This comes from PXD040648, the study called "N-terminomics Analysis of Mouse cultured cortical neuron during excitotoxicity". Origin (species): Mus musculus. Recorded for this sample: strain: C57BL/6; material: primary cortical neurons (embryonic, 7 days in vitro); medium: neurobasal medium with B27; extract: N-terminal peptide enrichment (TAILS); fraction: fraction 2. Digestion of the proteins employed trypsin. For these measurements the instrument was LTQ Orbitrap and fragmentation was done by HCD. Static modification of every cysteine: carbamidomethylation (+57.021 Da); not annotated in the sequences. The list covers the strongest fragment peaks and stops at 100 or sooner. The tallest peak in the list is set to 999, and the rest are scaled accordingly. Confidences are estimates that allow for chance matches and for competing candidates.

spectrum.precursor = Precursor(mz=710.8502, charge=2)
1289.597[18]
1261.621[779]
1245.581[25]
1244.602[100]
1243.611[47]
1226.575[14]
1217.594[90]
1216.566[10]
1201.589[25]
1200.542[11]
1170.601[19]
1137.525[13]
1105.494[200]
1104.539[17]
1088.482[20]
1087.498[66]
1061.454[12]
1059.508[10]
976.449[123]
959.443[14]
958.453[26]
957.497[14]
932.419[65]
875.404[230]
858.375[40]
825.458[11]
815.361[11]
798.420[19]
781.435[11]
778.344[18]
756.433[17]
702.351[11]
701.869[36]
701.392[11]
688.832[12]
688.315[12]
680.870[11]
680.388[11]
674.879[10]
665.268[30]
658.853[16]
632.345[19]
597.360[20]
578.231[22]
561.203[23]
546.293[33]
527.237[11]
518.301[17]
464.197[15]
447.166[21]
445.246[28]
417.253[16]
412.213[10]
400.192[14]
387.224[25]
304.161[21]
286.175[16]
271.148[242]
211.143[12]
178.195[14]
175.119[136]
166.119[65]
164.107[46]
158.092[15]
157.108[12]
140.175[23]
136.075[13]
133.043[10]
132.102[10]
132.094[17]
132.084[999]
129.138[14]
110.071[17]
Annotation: 132.084 [a1] | 1261.621 [y10] | 875.404 [y7] | 1105.494 [y9] | 175.119 [y1] | 976.449 [y8] | 1244.602 [y10-17] | 1087.498 [y9-18] | 1243.611 [y10-18] | 858.375 [y7-17] | 546.293 [b4] | 665.268 [y5] | 445.246 [b3] | 958.453 [y8-18] | 387.224 [K(me2)ET internal] | 561.203 [y4-17] | 578.231 [y4] | 304.161 [y2] | 447.166 [y3-17] | 1088.482 [y9-17] | 778.344 [y6] | 518.301 [a4] | 756.433 [b6] | 286.175 [K(me2)E internal] | 417.253 [a3] | 158.092 [y1-17] | 464.197 [y3] | 957.497 [b8] | 211.143 [PL internal] | 157.108 [y1-18] | 825.458 [b7-18] | 133.043 [Imm-C(cam)]
Candidate: (me2)-MK(me2)ETPLSNCER 0.90
Chemical formula: C58H101N17O20S2
Monoisotopic mass: 1419.6850 Da
Precursor mass error: +0.6 ppm
Intensity explained: 75%
Backbone bonds with an ion: 10 of 10
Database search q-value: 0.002
From protein: Exosome complex component RRP45 (Exosc9, Q9JHI7)
Position in protein: 1-11
Taxon: Mus musculus
Measured neutral mass: 1419.686 Da
Order not fixed by the main ion series: none